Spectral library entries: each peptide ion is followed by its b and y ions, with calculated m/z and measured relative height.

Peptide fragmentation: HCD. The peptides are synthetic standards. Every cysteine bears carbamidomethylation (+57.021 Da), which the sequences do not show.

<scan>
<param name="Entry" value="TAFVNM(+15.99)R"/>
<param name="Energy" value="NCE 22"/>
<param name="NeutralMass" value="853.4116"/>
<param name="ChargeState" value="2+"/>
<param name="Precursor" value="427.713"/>
<mzs>173.092 175.119 268.136 320.160 322.154 341.671 377.189 419.229 436.197 535.266 682.334 753.371</mzs>
<intensities>0.450 0.012 0.005 0.142 0.012 0.513 0.060 0.026 0.333 0.392 1.000 0.064</intensities>
<label>"b2" "y1" "y4^2" "b3" "y2" "y5^2" "y6^2" "b4" "y3" "y4" "y5" "y6"</label>
</scan>

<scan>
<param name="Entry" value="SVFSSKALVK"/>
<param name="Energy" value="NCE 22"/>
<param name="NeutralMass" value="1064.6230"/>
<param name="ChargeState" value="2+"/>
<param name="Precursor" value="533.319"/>
<mzs>147.113 187.108 246.181 334.176 421.208 430.302 440.269 489.803 645.429 732.461 820.456 879.530 919.525</mzs>
<intensities>0.236 0.315 0.088 0.056 0.032 0.040 1.000 0.045 0.084 0.265 0.062 0.559 0.128</intensities>
<label>"y1" "b2" "y2" "b3" "b4" "y4" "y8^2" "y9^2" "y6" "y7" "b8" "y8" "b9"</label>
</scan>

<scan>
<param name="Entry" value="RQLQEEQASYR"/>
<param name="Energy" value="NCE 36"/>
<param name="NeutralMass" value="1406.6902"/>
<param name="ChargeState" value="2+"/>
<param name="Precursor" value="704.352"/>
<mzs>175.119 285.167 328.180 338.182 392.701 398.251 425.214 456.730 492.249 496.251 526.310 624.310 655.352 753.353 784.395 882.395 912.453 983.490 1010.454 1070.522 1123.538 1233.586 1251.596</mzs>
<intensities>1.000 0.103 0.071 0.146 0.103 0.148 0.173 0.072 0.105 0.129 0.234 0.481 0.400 0.465 0.627 0.296 0.423 0.355 0.323 0.375 0.585 0.298 0.600</intensities>
<label>"y1" "b2" "b5^2" "y2" "b6^2" "b3" "y3" "b7^2" "b8^2" "y4" "b4" "y5" "b5" "y6" "b6" "y7" "b7" "b8" "y8" "b9" "y9" "b10" "y10"</label>
</scan>